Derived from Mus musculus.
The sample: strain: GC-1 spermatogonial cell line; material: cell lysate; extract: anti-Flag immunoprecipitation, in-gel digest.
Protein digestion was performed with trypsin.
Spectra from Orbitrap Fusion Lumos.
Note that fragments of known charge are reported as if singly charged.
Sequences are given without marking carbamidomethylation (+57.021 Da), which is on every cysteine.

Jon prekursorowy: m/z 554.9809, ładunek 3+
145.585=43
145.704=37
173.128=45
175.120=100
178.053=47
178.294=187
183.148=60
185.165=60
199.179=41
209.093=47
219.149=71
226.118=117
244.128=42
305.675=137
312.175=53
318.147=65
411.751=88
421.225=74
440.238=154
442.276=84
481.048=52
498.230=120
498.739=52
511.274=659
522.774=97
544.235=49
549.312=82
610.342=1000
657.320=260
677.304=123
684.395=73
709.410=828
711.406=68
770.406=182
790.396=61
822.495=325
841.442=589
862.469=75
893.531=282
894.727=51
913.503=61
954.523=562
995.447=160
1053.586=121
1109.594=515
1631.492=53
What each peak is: 175.12: y1 +R, 312.18: y2 +H, 440.24: y3 +Q, 511.27: y4 +A, 610.34: y5 +V, 305.68: y5++, 709.41: y6 +V, 822.50: y7 +L, 411.75: y7++, 893.53: y8 +A, 244.13: b2 +DK, 544.24: b5 +GQD, 657.32: b6 +L, 770.41: b7 +L, 841.44: b8 +A, 421.23: b8++, 954.52: b9 +L, 1053.59: b10 +V, 226.12: b2-H2O
Rank 1: DKGQDLLALVVAQHR - 99%
Calculated monoisotopic mass: 1661.9213 Da
Error: -0.3 ppm
Bond coverage: 11 of 14
Measured neutral mass: 1661.921 Da